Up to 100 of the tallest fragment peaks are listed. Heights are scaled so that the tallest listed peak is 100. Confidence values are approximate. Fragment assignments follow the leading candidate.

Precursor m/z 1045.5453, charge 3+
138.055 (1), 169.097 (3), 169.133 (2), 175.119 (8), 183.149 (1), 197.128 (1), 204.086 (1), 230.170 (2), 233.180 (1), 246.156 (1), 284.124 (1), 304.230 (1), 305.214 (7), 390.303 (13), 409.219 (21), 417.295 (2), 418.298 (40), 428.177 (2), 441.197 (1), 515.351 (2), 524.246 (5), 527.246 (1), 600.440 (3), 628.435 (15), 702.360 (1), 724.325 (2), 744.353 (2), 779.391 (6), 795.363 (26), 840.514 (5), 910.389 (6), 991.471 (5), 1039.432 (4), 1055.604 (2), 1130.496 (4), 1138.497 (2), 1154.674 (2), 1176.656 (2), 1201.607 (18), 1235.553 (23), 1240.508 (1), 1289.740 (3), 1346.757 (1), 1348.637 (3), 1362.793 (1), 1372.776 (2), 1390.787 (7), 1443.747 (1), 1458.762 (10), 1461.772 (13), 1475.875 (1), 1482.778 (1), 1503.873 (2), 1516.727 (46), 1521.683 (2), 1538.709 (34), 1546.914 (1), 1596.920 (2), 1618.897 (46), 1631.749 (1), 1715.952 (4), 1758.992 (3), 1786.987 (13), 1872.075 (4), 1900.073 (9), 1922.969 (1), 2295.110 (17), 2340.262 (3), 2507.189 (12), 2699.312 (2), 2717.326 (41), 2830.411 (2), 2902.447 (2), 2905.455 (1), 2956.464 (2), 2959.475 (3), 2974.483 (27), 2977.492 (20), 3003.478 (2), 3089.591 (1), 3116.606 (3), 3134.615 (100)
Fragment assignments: none
Peptide call: no reliable match
Observed mass: 3133.614 Da

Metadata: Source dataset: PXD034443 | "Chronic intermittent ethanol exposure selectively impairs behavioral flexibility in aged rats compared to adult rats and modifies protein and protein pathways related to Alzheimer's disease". organism=Rattus norvegicus. Experimental condition: material: hippocampus; time: aged (70 weeks old at start); tmt mix: ethanol gavage and water gavage rats; fraction: 21. Digest: trypsin. The mass spectrometer was Q Exactive HF.